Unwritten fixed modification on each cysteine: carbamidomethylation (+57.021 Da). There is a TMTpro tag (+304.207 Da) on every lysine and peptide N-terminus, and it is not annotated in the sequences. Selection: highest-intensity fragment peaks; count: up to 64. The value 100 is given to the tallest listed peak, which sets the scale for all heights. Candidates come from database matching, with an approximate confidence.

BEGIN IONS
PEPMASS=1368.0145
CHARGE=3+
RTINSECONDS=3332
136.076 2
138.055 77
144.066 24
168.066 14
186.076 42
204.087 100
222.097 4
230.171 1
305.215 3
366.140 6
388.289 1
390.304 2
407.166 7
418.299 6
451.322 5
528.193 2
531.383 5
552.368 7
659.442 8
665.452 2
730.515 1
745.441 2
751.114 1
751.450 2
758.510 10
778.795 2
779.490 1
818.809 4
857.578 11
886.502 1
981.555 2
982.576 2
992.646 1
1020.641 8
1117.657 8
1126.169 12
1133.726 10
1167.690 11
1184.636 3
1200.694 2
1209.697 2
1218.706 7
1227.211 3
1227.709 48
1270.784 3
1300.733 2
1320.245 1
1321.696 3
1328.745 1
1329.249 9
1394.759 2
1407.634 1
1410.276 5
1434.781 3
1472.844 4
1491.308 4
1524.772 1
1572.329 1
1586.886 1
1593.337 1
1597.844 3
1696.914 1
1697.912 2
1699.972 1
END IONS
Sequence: unknown

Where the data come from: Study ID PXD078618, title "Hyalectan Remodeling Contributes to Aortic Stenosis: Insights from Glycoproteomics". Organism(s): Homo sapiens. Conditions of this sample: material: aortic valve leaflet; extract: guanidine HCl extract, glycopeptide enriched (HILIC-Z); multiplexed groups: control valve, noncalcified and calcified regions of diseased valve, pooled reference. Digest: trypsin. These are HCD spectra acquired on Orbitrap Ascend.